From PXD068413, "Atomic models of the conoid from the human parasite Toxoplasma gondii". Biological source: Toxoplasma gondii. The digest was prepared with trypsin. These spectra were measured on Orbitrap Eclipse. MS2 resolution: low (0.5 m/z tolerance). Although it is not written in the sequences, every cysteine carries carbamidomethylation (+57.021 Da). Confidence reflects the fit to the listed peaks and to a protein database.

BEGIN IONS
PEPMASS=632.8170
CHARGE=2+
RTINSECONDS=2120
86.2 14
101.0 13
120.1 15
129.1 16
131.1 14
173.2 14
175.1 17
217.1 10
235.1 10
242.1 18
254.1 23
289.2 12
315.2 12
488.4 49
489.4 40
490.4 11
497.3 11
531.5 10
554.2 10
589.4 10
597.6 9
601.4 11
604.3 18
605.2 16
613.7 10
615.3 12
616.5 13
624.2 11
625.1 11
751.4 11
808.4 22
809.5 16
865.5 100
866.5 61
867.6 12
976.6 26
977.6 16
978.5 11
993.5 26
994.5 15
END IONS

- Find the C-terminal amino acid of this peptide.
  R = arginine.

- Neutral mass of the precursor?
  By the relation M = (m/z − 1.00728) × 2, M is 1263.619 Da.

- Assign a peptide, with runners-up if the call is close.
  ASLQGGFDSVQR
Match confidence: high
Close rivals: none in contention

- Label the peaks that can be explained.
  86.2,imm L/I
120.1,imm F
131.1,a2
175.1,y1
254.1,b3-H2O
488.4,y9-H2O++
497.3,b6-NH3 or y9++
597.6,y11++
604.3,y5
751.4,y6
808.4,y7
865.5,y8
866.5,y8 M+1
993.5,y9
994.5,y9 M+1

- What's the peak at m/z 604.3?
  m/z 604.3 is due to y5, that is, the last 5 residues (DSVQR), charge 1+.

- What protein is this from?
  LEM3/CDC50 family protein (TGME49_247380, S8ERS6), residues 516 to 527.

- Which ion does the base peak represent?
  That's y8 at m/z 865.5, in other words the last 8 residues (GGFDSVQR), charge 1+.